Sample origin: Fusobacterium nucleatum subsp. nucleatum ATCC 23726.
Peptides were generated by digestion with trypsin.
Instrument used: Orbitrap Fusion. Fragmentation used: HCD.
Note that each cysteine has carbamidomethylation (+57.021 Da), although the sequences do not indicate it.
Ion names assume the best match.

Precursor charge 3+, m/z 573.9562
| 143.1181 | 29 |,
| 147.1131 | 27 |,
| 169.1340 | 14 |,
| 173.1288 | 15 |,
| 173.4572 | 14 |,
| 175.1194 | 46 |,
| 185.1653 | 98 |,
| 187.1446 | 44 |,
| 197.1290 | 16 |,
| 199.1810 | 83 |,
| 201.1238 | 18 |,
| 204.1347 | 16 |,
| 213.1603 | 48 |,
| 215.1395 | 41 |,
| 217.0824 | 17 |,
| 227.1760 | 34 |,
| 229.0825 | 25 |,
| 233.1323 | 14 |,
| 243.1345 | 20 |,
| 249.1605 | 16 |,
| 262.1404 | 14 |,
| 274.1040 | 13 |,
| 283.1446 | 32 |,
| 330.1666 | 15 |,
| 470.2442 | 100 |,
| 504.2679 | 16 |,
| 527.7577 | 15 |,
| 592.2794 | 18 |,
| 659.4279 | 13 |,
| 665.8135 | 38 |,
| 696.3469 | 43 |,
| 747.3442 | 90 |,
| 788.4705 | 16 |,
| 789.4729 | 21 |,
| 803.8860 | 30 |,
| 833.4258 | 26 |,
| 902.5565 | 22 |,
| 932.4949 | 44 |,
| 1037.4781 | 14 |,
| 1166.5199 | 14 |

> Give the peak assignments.
175.1194 [y1]; 696.3469 [y5]; 470.2442 [y7^2]; 527.7577 [y8^2]; 592.2794 [y9^2]; 665.8135 [y10^2]; 747.3442 [y11^2]; 803.8860 [y12^2]; 227.1760 [b2]; 1037.4781 [y8-NH3]; 1166.5199 [y9-NH3]; 199.1810 [a2]

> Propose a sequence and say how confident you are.
ILYFEDSRPNYFR - confident, 99%

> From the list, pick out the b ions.
b2.

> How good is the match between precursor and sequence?
The calculated m/z is 573.9545, so the error is +3.0 ppm.